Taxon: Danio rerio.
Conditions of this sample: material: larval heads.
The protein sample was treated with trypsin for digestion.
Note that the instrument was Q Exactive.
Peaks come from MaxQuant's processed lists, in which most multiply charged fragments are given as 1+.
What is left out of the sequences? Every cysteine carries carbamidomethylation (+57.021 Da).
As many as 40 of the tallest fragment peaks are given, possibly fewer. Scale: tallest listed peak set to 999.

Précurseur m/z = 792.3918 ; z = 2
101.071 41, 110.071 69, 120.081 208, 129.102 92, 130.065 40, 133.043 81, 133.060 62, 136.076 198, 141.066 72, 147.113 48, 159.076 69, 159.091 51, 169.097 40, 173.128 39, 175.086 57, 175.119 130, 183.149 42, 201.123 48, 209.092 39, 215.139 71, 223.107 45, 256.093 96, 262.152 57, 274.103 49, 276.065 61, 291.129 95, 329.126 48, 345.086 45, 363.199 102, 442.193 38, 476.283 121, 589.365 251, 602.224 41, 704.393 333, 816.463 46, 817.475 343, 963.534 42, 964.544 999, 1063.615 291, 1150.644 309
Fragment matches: 175.12 [y1 +R], 262.15 [y2 +S], 363.20 [y3 +T], 476.28 [y4 +L], 589.37 [y5 +I], 704.39 [y6 +D], 817.48 [y7 +I], 964.54 [y8 +F], 1063.62 [y9 +V], 1150.64 [y10 +S], 159.08 [b2 +GT], 274.10 [b3 +D], 141.07 [b2-H2O], 256.09 [b3-H2O], 602.22 [b6-H2O], 215.14 [int. LT], 276.07 [int. DC], 120.08 [F immonium], 133.04 [C(cam) immonium]
Ranking:
* GTDCSVFIDILTSR, 99%
Formula: C67H110N18O24S; Calculated mass: 1582.7661 Da; Precursor mass error: +1.9 ppm; Intensity explained: 75%; Bonds covered: 12 of 13